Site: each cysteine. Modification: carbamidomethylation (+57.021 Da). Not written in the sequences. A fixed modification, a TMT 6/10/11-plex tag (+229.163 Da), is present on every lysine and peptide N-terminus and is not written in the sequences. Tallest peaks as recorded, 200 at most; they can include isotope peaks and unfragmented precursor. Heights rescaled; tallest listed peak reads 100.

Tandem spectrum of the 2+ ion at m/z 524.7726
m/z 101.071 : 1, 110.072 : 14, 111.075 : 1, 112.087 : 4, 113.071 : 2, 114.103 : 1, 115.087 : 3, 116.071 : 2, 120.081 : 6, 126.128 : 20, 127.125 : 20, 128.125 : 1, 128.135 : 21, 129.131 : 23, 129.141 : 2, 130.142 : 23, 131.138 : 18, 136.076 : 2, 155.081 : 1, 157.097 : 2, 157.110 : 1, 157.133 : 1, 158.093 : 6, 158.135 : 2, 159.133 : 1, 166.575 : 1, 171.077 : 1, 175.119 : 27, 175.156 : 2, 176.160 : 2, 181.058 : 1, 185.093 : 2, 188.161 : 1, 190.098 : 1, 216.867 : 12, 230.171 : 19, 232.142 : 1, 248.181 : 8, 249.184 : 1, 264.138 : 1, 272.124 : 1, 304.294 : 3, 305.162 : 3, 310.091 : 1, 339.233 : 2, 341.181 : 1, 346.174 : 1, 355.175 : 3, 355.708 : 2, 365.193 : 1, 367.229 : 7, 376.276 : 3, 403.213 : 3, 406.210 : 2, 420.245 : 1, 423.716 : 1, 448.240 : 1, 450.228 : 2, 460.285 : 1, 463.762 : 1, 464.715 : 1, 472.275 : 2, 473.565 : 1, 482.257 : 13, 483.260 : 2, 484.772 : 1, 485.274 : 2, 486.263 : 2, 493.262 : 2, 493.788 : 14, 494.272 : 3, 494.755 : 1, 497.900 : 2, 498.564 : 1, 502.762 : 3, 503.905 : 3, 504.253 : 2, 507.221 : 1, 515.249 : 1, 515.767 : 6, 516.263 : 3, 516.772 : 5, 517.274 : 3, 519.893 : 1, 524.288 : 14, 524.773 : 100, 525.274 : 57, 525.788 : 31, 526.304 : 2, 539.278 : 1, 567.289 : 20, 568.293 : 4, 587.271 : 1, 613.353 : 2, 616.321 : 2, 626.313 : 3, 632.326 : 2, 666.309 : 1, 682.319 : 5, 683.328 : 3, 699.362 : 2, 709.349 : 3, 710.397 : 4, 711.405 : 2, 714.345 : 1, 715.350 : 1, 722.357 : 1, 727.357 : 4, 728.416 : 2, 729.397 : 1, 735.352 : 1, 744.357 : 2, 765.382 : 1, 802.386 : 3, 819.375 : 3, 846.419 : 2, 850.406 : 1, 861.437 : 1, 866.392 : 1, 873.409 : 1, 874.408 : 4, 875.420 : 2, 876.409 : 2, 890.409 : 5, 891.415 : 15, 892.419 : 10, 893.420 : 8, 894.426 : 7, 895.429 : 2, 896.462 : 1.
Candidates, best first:
  HDGSTFR (confidence 98%)
Chemical formula: C42[13C]4H70N13[15N]O14 | Precursor error: +0.6 ppm | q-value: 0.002 | Precursor neutral mass: 1047.531 Da | Order not fixed by the main ion series: none
Marked peaks: 175.12 y1 +R, 567.29 y5, 682.32 y6 +D, 367.23 b1 +H, 482.26 b2 +D, 539.28 b3 +G, 626.31 b4 +S, 727.36 b5 +T, 157.11 y1-H2O, 158.09 y1-NH3, 305.16 y2-NH3, 406.21 y3-NH3, 709.35 b5-H2O, 355.18 b5-H2O++, 339.23 a1, 699.36 a5, 515.77 parent-H2O++, 524.77 parent++, 110.07 immonium H, 112.09 immonium R-NH3, 120.08 immonium F, 230.17 cleaved tag, 126.13 reporter, 127.13 reporter, 128.13 reporter, 128.14 reporter, 129.13 reporter, 129.14 reporter, 130.14 reporter, 131.14 reporter, 111.08 immonium H iso1, 483.26 b2 iso1, 516.26 parent-H2O++ iso1, 525.27 parent++ iso1, 568.29 y5 iso1, 683.33 y6 iso1

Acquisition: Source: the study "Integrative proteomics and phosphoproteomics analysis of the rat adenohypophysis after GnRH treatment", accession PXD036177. Organism: Rattus norvegicus. The sample: material: adenohypophysis; multiplexed conditions: negative control and GnRH (gonadorelin) treated. The sample was digested using trypsin. Instrument: Q Exactive HF, HCD.